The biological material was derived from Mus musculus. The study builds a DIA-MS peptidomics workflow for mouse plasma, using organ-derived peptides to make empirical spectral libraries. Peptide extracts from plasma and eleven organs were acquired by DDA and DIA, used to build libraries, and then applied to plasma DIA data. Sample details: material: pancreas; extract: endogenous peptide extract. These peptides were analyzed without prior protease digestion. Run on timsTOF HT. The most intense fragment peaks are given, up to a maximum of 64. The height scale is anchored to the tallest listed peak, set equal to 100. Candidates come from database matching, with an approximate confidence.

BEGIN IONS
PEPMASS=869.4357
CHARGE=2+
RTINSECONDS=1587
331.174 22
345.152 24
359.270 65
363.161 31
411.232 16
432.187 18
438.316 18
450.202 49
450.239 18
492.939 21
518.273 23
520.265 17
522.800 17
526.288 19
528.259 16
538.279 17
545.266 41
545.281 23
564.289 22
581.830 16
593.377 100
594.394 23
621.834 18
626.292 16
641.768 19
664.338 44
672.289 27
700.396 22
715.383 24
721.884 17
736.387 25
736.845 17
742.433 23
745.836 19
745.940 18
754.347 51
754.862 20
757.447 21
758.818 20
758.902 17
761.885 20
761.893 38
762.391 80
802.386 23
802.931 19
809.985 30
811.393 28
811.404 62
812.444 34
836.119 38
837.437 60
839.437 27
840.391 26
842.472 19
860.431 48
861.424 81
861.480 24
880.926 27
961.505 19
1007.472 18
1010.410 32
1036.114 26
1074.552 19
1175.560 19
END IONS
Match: SQFSLTNGM[Oxidation]YPHKLV (99%)
Mods: oxidation on M9; Molecular formula: C78H120N20O23S; Calculated monoisotopic mass: 1736.8556 Da; Precursor mass error: +0.7 ppm; Cleavages seen: 7 of 14; Source protein: Large ribosomal subunit protein eL6 (Rpl6, P47911); Protein positions: 281-295; Species: Mus musculus
Fragment assignments: 359.270 -> y3 | 593.377 -> y5 | 1074.552 -> y9 | 761.893 -> y13^2 | 363.161 -> b3 | 450.202 -> b4 | 664.338 -> b6 | 754.347 -> b13^2 | 345.152 -> b3-H2O | 432.187 -> b4-H2O | 545.266 -> b5-H2O | 745.836 -> b13-NH3^2 | 802.386 -> b14-NH3^2 | 837.437 -> parent-CH4SO^2 | 860.431 -> parent-H2O^2